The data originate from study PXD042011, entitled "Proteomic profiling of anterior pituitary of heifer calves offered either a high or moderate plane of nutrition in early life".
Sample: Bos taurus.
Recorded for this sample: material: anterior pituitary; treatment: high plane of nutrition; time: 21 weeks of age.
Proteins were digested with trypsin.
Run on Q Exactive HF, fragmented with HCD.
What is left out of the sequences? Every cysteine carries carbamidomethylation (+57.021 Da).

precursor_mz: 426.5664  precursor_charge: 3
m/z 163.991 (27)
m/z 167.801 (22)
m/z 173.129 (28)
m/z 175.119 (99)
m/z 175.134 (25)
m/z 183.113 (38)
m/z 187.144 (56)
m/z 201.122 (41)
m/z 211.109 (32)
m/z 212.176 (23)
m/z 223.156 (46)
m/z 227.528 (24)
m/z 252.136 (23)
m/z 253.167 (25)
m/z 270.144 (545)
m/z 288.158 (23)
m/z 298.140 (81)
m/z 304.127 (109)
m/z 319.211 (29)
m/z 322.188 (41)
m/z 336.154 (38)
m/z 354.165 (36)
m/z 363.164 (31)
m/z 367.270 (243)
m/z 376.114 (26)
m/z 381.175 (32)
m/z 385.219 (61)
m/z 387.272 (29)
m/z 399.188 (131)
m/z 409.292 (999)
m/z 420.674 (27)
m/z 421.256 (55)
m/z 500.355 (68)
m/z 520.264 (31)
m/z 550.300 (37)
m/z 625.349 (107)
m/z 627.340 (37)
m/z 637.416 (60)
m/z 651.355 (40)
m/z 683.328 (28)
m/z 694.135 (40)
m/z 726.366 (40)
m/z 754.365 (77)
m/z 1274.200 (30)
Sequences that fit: {"IRDLETEVFR": "90%"}
Modifications: none
Calculated mass: 1276.6776 Da
Precursor mass error: -0.1 ppm
Cleavages seen: 6 of 9
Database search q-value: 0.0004
Protein: Protein phosphatase 1 regulatory subunit 9A (PPP1R9A, A0A3Q1LTT3)
Precursor neutral mass: 1276.677 Da
Fragment ions:
175.119 → y1
385.219 → b3
421.256 → y3
322.188 → y2
651.355 → y5
550.300 → y4
627.340 → b5
253.167 → b2-NH3